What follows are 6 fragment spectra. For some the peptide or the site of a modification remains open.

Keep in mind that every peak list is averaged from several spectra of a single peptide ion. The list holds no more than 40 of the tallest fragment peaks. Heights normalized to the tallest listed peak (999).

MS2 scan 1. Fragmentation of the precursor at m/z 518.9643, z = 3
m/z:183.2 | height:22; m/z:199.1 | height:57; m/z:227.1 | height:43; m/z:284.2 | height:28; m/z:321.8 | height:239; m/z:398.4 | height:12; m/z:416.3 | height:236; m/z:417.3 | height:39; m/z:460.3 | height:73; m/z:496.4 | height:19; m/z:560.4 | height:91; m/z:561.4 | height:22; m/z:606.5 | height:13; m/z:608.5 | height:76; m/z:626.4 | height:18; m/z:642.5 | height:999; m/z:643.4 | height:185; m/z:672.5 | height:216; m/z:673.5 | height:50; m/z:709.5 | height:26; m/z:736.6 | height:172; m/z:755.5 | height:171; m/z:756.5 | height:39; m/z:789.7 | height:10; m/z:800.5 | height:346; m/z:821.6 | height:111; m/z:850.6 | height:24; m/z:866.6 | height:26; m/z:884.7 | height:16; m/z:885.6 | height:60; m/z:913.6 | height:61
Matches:
* RM[Oxidation]GVVIQLPEGALR (fairly high, 90%)
Bonds covered: 5 of 13
Stretches of unproven order: R1-V4, V5-I6, P9-E10, G11-R14
Fragment assignments:
m/z:183.2 | height:22 | annotation:?; m/z:199.1 | height:57 | annotation:?; m/z:227.1 | height:43 | annotation:?; m/z:284.2 | height:28 | annotation:?; m/z:321.8 | height:239 | annotation:y6^2; m/z:398.4 | height:12 | annotation:y4-H2O; m/z:416.3 | height:236 | annotation:y4; m/z:417.3 | height:39 | annotation:y4+i; m/z:460.3 | height:73 | annotation:b4; m/z:496.4 | height:19 | annotation:?; m/z:560.4 | height:91 | annotation:?; m/z:561.4 | height:22 | annotation:?; m/z:606.5 | height:13 | annotation:?; m/z:608.5 | height:76 | annotation:?; m/z:626.4 | height:18 | annotation:?; m/z:642.5 | height:999 | annotation:y6; m/z:643.4 | height:185 | annotation:y6+i; m/z:672.5 | height:216 | annotation:b6; m/z:673.5 | height:50 | annotation:b6+i; m/z:709.5 | height:26 | annotation:?; m/z:736.6 | height:172 | annotation:?; m/z:755.5 | height:171 | annotation:y7; m/z:756.5 | height:39 | annotation:y7+i; m/z:789.7 | height:10 | annotation:?; m/z:800.5 | height:346 | annotation:b7; m/z:821.6 | height:111 | annotation:?; m/z:850.6 | height:24 | annotation:?; m/z:866.6 | height:26 | annotation:y8-NH3; m/z:884.7 | height:16 | annotation:?; m/z:885.6 | height:60 | annotation:?; m/z:913.6 | height:61 | annotation:b8

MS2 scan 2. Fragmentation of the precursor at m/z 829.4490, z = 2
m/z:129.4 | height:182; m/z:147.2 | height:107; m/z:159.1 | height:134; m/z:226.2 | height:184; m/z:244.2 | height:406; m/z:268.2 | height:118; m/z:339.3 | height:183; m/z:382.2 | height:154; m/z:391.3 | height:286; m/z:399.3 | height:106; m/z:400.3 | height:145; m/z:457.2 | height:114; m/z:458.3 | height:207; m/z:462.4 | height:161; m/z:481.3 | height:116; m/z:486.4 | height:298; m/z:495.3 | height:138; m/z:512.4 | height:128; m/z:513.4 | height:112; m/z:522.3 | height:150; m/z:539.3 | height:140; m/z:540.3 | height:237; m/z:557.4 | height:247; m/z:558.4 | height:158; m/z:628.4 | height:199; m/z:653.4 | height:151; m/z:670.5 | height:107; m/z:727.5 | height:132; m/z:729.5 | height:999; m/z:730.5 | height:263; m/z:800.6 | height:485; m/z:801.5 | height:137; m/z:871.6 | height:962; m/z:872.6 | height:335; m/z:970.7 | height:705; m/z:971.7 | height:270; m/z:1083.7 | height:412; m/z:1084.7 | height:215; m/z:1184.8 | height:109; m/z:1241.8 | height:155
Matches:
* SASGNGTLVAAPGLAFPK (high, 99%)
Bonds covered: 12 of 17
Stretches of unproven order: S1-A2, S3-N5, P12-L14
Fragment assignments:
m/z:129.4 | height:182 | annotation:?; m/z:147.2 | height:107 | annotation:y1; m/z:159.1 | height:134 | annotation:b2; m/z:226.2 | height:184 | annotation:y2-H2O; m/z:244.2 | height:406 | annotation:y2; m/z:268.2 | height:118 | annotation:?; m/z:339.3 | height:183 | annotation:?; m/z:382.2 | height:154 | annotation:?; m/z:391.3 | height:286 | annotation:y3; m/z:399.3 | height:106 | annotation:b5-H2O; m/z:400.3 | height:145 | annotation:b5-NH3; m/z:457.2 | height:114 | annotation:b6-NH3; m/z:458.3 | height:207 | annotation:?; m/z:462.4 | height:161 | annotation:y4; m/z:481.3 | height:116 | annotation:?; m/z:486.4 | height:298 | annotation:?; m/z:495.3 | height:138 | annotation:?; m/z:512.4 | height:128 | annotation:?; m/z:513.4 | height:112 | annotation:?; m/z:522.3 | height:150 | annotation:?; m/z:539.3 | height:140 | annotation:?; m/z:540.3 | height:237 | annotation:?; m/z:557.4 | height:247 | annotation:y5-H2O or b7-H2O; m/z:558.4 | height:158 | annotation:?; m/z:628.4 | height:199 | annotation:?; m/z:653.4 | height:151 | annotation:?; m/z:670.5 | height:107 | annotation:b8-H2O; m/z:727.5 | height:132 | annotation:?; m/z:729.5 | height:999 | annotation:y7; m/z:730.5 | height:263 | annotation:y7+i; m/z:800.6 | height:485 | annotation:y8; m/z:801.5 | height:137 | annotation:y8+i; m/z:871.6 | height:962 | annotation:y9; m/z:872.6 | height:335 | annotation:y9+i; m/z:970.7 | height:705 | annotation:y10; m/z:971.7 | height:270 | annotation:y10+i; m/z:1083.7 | height:412 | annotation:y11; m/z:1084.7 | height:215 | annotation:y11+i; m/z:1184.8 | height:109 | annotation:y12; m/z:1241.8 | height:155 | annotation:y13

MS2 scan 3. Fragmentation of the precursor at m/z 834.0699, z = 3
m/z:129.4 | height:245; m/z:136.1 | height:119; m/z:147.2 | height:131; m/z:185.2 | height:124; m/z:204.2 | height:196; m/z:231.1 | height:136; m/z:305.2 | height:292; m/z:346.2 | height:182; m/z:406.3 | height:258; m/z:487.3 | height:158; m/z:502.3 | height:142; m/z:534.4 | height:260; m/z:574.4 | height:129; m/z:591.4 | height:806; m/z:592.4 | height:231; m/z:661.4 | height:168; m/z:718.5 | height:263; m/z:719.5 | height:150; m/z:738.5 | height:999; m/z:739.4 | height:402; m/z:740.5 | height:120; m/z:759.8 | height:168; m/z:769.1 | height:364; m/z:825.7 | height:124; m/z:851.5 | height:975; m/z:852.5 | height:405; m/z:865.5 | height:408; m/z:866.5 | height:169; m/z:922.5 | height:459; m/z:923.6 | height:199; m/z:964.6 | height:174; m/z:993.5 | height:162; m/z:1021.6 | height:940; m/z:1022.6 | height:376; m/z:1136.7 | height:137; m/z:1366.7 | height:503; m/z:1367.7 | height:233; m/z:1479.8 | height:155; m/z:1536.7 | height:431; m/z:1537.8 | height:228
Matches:
* RSGGESSGFGVDDDLGILFGGATTGK (high, 99%)
Bonds covered: 17 of 25
Stretches of unproven order: R1-E5, V11-D12, G21-A22
Fragment assignments:
m/z:129.4 | height:245 | annotation:?; m/z:136.1 | height:119 | annotation:?; m/z:147.2 | height:131 | annotation:y1; m/z:185.2 | height:124 | annotation:?; m/z:204.2 | height:196 | annotation:y2; m/z:231.1 | height:136 | annotation:?; m/z:305.2 | height:292 | annotation:y3; m/z:346.2 | height:182 | annotation:?; m/z:406.3 | height:258 | annotation:y4; m/z:487.3 | height:158 | annotation:b5; m/z:502.3 | height:142 | annotation:?; m/z:534.4 | height:260 | annotation:y6; m/z:574.4 | height:129 | annotation:b6 or y7-NH3; m/z:591.4 | height:806 | annotation:y7; m/z:592.4 | height:231 | annotation:y7+i; m/z:661.4 | height:168 | annotation:b7; m/z:718.5 | height:263 | annotation:b8; m/z:719.5 | height:150 | annotation:b8+i; m/z:738.5 | height:999 | annotation:y8; m/z:739.4 | height:402 | annotation:y8+i; m/z:740.5 | height:120 | annotation:?; m/z:759.8 | height:168 | annotation:b16-H2O^2; m/z:769.1 | height:364 | annotation:b16^2; m/z:825.7 | height:124 | annotation:b17^2; m/z:851.5 | height:975 | annotation:y9; m/z:852.5 | height:405 | annotation:y9+i; m/z:865.5 | height:408 | annotation:b9; m/z:866.5 | height:169 | annotation:b9+i; m/z:922.5 | height:459 | annotation:b10; m/z:923.6 | height:199 | annotation:b10+i; m/z:964.6 | height:174 | annotation:y10; m/z:993.5 | height:162 | annotation:a11; m/z:1021.6 | height:940 | annotation:y11; m/z:1022.6 | height:376 | annotation:y11+i; m/z:1136.7 | height:137 | annotation:b12; m/z:1366.7 | height:503 | annotation:b14; m/z:1367.7 | height:233 | annotation:b14+i; m/z:1479.8 | height:155 | annotation:y15 or b15; m/z:1536.7 | height:431 | annotation:b16; m/z:1537.8 | height:228 | annotation:b16+i

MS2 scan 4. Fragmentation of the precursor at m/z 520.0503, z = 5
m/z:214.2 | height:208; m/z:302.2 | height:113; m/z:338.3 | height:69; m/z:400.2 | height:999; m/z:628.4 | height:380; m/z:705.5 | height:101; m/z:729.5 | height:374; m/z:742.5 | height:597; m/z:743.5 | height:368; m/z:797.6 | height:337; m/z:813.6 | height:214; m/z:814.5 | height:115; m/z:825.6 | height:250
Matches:
* RNEVENVYHWAC[Carbamidomethyl]GRPTSLHDR (fairly high, 90%)
Bonds covered: 5 of 20
Stretches of unproven order: R1-E3, V4-E5, V7-R14, P15-L18, H19-R21
Fragment assignments:
m/z:214.2 | height:208 | annotation:y3^2; m/z:302.2 | height:113 | annotation:?; m/z:338.3 | height:69 | annotation:?; m/z:400.2 | height:999 | annotation:b3; m/z:628.4 | height:380 | annotation:b5; m/z:705.5 | height:101 | annotation:?; m/z:729.5 | height:374 | annotation:?; m/z:742.5 | height:597 | annotation:b6; m/z:743.5 | height:368 | annotation:b6+i; m/z:797.6 | height:337 | annotation:?; m/z:813.6 | height:214 | annotation:a7; m/z:814.5 | height:115 | annotation:?; m/z:825.6 | height:250 | annotation:y7

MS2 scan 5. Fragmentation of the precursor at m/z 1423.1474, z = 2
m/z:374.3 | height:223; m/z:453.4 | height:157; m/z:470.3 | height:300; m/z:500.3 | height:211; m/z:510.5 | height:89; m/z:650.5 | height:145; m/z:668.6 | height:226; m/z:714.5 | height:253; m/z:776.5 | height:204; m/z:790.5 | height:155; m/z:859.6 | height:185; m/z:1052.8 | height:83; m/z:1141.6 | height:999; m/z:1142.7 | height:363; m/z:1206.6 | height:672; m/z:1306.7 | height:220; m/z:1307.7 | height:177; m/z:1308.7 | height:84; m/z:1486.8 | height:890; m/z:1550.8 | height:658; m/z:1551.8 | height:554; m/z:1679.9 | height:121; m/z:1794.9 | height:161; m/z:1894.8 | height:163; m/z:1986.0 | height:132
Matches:
* TGM[Oxidation]SLIIGVYDEPM[Oxidation]TPGQC[Carbamidomethyl]NM[Oxidation]VVER (low, 60%)
* anything else (low, 40%)
Fragment assignments:
m/z:374.3 | height:223 | annotation:?; m/z:453.4 | height:157 | annotation:?; m/z:470.3 | height:300 | annotation:?; m/z:500.3 | height:211 | annotation:?; m/z:510.5 | height:89 | annotation:?; m/z:650.5 | height:145 | annotation:?; m/z:668.6 | height:226 | annotation:?; m/z:714.5 | height:253 | annotation:b7-H2O; m/z:776.5 | height:204 | annotation:?; m/z:790.5 | height:155 | annotation:?; m/z:859.6 | height:185 | annotation:?; m/z:1052.8 | height:83 | annotation:?; m/z:1141.6 | height:999 | annotation:?; m/z:1142.7 | height:363 | annotation:?; m/z:1206.6 | height:672 | annotation:?; m/z:1306.7 | height:220 | annotation:y11; m/z:1307.7 | height:177 | annotation:y11+i; m/z:1308.7 | height:84 | annotation:?; m/z:1486.8 | height:890 | annotation:?; m/z:1550.8 | height:658 | annotation:y13; m/z:1551.8 | height:554 | annotation:y13+i; m/z:1679.9 | height:121 | annotation:y14; m/z:1794.9 | height:161 | annotation:y15; m/z:1894.8 | height:163 | annotation:?; m/z:1986.0 | height:132 | annotation:?

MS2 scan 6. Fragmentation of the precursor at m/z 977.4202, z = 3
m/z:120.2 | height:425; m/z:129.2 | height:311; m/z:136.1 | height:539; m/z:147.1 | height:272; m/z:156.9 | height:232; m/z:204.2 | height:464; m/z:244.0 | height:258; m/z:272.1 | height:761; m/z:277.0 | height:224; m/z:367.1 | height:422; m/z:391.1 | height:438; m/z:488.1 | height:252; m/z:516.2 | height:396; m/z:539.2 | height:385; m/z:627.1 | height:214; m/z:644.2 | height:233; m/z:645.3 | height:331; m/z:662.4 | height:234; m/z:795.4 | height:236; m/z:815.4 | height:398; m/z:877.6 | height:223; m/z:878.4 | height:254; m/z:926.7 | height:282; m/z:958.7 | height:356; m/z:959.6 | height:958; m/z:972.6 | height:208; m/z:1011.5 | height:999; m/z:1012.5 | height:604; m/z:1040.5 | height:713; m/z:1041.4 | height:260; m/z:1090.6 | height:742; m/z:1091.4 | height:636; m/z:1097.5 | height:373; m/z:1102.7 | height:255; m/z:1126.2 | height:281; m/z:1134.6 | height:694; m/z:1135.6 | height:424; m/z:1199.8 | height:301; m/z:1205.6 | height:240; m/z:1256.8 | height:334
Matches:
* VGDFNESTYYM[Oxidation]EGN[Deamidated]TGHPVFETAYGK (fairly high, 90%)
* VGDFN[Deamidated]ESTYYM[Oxidation]EGNTGHPVFETAYGK (very low, 10%)
Localization is not certain.
Bonds covered: 11 of 25
Stretches of unproven order: V1-D3, E6-Y9, Y10-T15, G16-H17, P18-V19, F20-E21, T22-A23
Fragment assignments (best match):
m/z:120.2 | height:425 | annotation:Imm-F; m/z:129.2 | height:311 | annotation:a2 or y1-H2O; m/z:136.1 | height:539 | annotation:Imm-Y; m/z:147.1 | height:272 | annotation:y1; m/z:156.9 | height:232 | annotation:?; m/z:204.2 | height:464 | annotation:y2; m/z:244.0 | height:258 | annotation:a3; m/z:272.1 | height:761 | annotation:b3; m/z:277.0 | height:224 | annotation:?; m/z:367.1 | height:422 | annotation:y3; m/z:391.1 | height:438 | annotation:?; m/z:488.1 | height:252 | annotation:?; m/z:516.2 | height:396 | annotation:b5-NH3; m/z:539.2 | height:385 | annotation:y5; m/z:627.1 | height:214 | annotation:?; m/z:644.2 | height:233 | annotation:b6-H2O; m/z:645.3 | height:331 | annotation:b6-NH3; m/z:662.4 | height:234 | annotation:b6 or b11^2; m/z:795.4 | height:236 | annotation:y15-H2O^2; m/z:815.4 | height:398 | annotation:y7; m/z:877.6 | height:223 | annotation:?; m/z:878.4 | height:254 | annotation:?; m/z:926.7 | height:282 | annotation:?; m/z:958.7 | height:356 | annotation:?; m/z:959.6 | height:958 | annotation:y17^2; m/z:972.6 | height:208 | annotation:?; m/z:1011.5 | height:999 | annotation:y9; m/z:1012.5 | height:604 | annotation:y9+i; m/z:1040.5 | height:713 | annotation:?; m/z:1041.4 | height:260 | annotation:?; m/z:1090.6 | height:742 | annotation:?; m/z:1091.4 | height:636 | annotation:?; m/z:1097.5 | height:373 | annotation:?; m/z:1102.7 | height:255 | annotation:?; m/z:1126.2 | height:281 | annotation:y20-H2O^2; m/z:1134.6 | height:694 | annotation:?; m/z:1135.6 | height:424 | annotation:?; m/z:1199.8 | height:301 | annotation:y21^2; m/z:1205.6 | height:240 | annotation:y11; m/z:1256.8 | height:334 | annotation:y22^2

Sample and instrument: Sampled organism(s): Zea mays. The spectra were recorded with HCD fragmentation. Expect fragment mass errors of up to 0.5 m/z.